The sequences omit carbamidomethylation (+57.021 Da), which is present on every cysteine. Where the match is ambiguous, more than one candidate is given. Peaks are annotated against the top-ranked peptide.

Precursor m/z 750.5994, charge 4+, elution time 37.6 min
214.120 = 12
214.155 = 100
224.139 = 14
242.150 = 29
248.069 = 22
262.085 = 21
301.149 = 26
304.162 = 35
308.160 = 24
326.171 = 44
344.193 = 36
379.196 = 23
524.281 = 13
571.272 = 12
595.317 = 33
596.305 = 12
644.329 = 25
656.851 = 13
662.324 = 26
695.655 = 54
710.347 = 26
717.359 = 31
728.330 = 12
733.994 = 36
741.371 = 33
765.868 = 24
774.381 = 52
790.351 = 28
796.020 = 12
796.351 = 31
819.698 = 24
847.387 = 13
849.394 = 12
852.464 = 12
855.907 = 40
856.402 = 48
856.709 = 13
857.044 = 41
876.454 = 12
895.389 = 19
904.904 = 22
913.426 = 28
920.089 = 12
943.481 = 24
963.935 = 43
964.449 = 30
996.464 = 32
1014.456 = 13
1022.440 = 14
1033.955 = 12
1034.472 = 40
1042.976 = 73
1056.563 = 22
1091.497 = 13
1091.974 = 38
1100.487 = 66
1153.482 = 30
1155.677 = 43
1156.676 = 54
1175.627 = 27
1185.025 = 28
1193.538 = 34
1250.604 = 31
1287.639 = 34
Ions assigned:
304.162 → y2 +ER
710.347 → y11^2
774.381 → y12^2 +Q
855.907 → y13^2 +Y
913.426 → y14^2 +D
963.935 → y15^2 +T
1014.456 → y16^2 +T
1042.976 → y17^2 +G
695.655 → y17^3
1100.487 → y18^2 +D
733.994 → y18^3
1193.538 → y19^2 +W
796.020 → y19^3
819.698 → y20^3 +A
242.150 → b2 +QI
943.481 → y7-H2O
765.868 → y12-NH3^2
847.387 → y13-NH3^2
904.904 → y14-NH3^2
1033.955 → y17-H2O^2
1034.472 → y17-NH3^2
1091.497 → y18-H2O^2
1091.974 → y18-NH3^2
1185.025 → y19-NH3^2
224.139 → b2-H2O
326.171 → b3-NH3
524.281 → b5-H2O
595.317 → b6-H2O
596.305 → b6-NH3
214.155 → a2
301.149 → internal-TAQ
796.351 → y19^3 13C
856.402 → y13^2 13C
Ranking:
1. QITAQAWDGTTDYQVEETSREREER isolated at M+1, 90%
Modifications: none; Calculated mass: 2997.3700 Da; Bonds covered: 12 of 24; Order taken from the database: Q1-I2, T3-Q5, V15-E23, E24-R25

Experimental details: Taxon: Homo sapiens. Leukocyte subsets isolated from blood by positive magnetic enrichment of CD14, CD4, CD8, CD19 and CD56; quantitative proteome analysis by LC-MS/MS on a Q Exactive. Experimental condition: clinical group: rheumatoid arthritis; material: CD4+ T cells; treatment: tocilizumab; time: 4 months; method: LC-MS/MS Q Exactive. enzyme=trypsin. Fragmented using HCD.